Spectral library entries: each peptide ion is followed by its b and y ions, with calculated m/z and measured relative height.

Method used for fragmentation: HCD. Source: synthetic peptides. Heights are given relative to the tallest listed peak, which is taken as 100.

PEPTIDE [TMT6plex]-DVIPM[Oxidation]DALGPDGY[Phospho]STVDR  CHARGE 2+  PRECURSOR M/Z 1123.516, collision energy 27
(1802.767 4) y16;
(1689.683 30) y15;
(1445.594 4) y13;
(1369.687 16) b11;
(1330.568 28) y12;
(1259.530 4) y11;
(1157.607 6) b9;
(1146.446 16) y10;
(1100.586 13) b8;
(1089.425 8) y9;
(987.502 5) b7;
(916.465 31) b6;
(877.345 37) y7;
(845.345 6) y15^2;
(801.438 3) b5;
(577.294 2) y5;
(557.350 100) b3;
(490.262 2) y4;
(444.266 24) b2;
(345.197 15) b1;
(290.146 5) y2;
(175.119 20) y1

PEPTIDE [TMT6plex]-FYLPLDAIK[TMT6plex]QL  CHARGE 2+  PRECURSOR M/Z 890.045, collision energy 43
(1239.787 1) y9;
(1162.671 2) b8;
(1126.703 12) y8;
(1049.587 5) b7;
(1029.651 1) y7;
(978.550 13) b6;
(916.567 5) y6;
(863.523 2) b5;
(801.540 13) y5;
(760.468 2) b9^2;
(750.439 2) b4;
(730.502 6) y4;
(653.386 40) b3;
(617.418 25) y3;
(540.302 87) b2;
(377.239 100) b1

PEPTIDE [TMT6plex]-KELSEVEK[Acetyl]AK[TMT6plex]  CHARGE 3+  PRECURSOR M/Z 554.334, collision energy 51
(816.466 12) b5;
(746.461 7) y4;
(687.424 16) b4;
(617.418 14) y3;
(600.392 15) b3;
(487.308 100) b2;
(447.313 88) y2;
(376.276 85) y1

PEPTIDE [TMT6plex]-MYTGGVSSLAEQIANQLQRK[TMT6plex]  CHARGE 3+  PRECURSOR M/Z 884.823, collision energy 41
(1325.661 6) b11;
(1199.742 8) y8;
(1125.581 11) b9;
(1086.658 24) y7;
(1015.621 19) y6;
(1012.497 15) b8;
(925.465 14) b7;
(901.578 6) y5;
(838.433 41) b6;
(773.519 9) y4;
(764.444 6) y11^2;
(739.365 73) b5;
(682.343 17) b4;
(664.404 11) y9^2;
(660.435 7) y3;
(625.322 22) b3;
(600.375 7) y8^2;
(532.377 9) y2;
(524.274 42) b2;
(376.276 61) y1;
(361.211 100) b1

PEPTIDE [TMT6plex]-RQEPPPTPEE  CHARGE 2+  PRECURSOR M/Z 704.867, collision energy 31
(1035.578 77) b7;
(837.478 4) b5;
(766.362 66) y7;
(740.425 12) b4;
(669.309 20) y6;
(643.372 80) b3;
(631.341 61) b9^2;
(572.256 5) y5;
(566.819 5) b8^2;
(518.293 59) b7^2;
(514.330 5) b2;
(467.769 21) b6^2;
(419.243 30) b5^2;
(386.271 7) b1;
(374.156 100) y3;
(277.103 6) y2;
(148.060 1) y1

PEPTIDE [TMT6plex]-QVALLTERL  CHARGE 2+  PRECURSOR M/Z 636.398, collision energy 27
(984.593 26) b7;
(914.567 38) y8;
(855.550 11) b6;
(815.499 37) y7;
(754.502 39) b5;
(744.461 12) y6;
(641.418 57) b4;
(631.377 13) y5;
(570.851 100) b8^2;
(528.334 35) b3;
(518.293 15) y4;
(457.297 45) b2;
(417.246 6) y3;
(358.229 86) b1;
(288.203 69) y2;
(132.102 3) y1

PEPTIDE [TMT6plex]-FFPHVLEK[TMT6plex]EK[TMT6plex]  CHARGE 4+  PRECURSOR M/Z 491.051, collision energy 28
(758.419 5) b4;
(670.919 5) y7^2;
(621.360 7) b3;
(602.389 58) y6^2;
(552.855 100) y5^2;
(550.311 3) b7^2;
(529.310 2) b9^3;
(524.307 24) b2;
(505.318 2) y2;
(496.313 27) y4^2;
(486.295 7) b8^3;
(485.789 5) b6^2;
(479.966 2) y8^3;
(431.792 7) y3^2;
(429.247 21) b5^2;
(401.929 1) y6^3;
(379.713 61) b4^2;
(377.239 2) b1;
(376.276 2) y1

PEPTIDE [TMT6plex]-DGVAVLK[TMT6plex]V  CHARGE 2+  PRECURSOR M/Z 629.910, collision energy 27
(914.624 24) y7;
(857.602 4) y6;
(784.477 11) b6;
(758.534 35) y5;
(687.497 22) y4;
(671.393 37) b5;
(588.428 30) y3;
(572.324 27) b4;
(571.371 100) b7^2;
(501.287 45) b3;
(475.344 23) y2;
(402.219 11) b2;
(345.197 47) b1

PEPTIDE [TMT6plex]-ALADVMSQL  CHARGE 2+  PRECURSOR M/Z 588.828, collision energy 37
(917.496 5) b7;
(830.464 19) b6;
(699.424 74) b5;
(600.355 100) b4;
(485.328 7) b3;
(414.291 7) b2;
(347.193 2) y3;
(301.207 6) b1;
(260.160 3) y2;
(132.102 3) y1

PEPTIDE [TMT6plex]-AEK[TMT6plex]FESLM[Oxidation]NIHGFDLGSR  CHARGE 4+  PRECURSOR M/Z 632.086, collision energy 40
(1263.735 2) b7;
(1150.651 3) b6;
(1115.559 4) y10;
(1063.619 3) b5;
(1001.516 4) y9;
(934.576 1) b4;
(888.432 47) y8;
(819.452 1) b10^2;
(762.910 14) b9^2;
(755.398 2) b16^3;
(751.373 100) y7;
(705.889 18) b8^2;
(699.365 2) y16^3;
(694.352 16) y6;
(632.371 72) b7^2;
(611.331 1) b12^3;
(575.829 83) b6^2;
(547.283 13) y5;
(532.313 43) b5^2;
(467.792 14) b4^2;
(444.720 22) y8^2;
(432.257 74) y4;
(430.250 7) b2;
(394.258 12) b3^2;
(319.172 7) y3;
(301.207 6) b1;
(262.151 1) y2;
(175.119 19) y1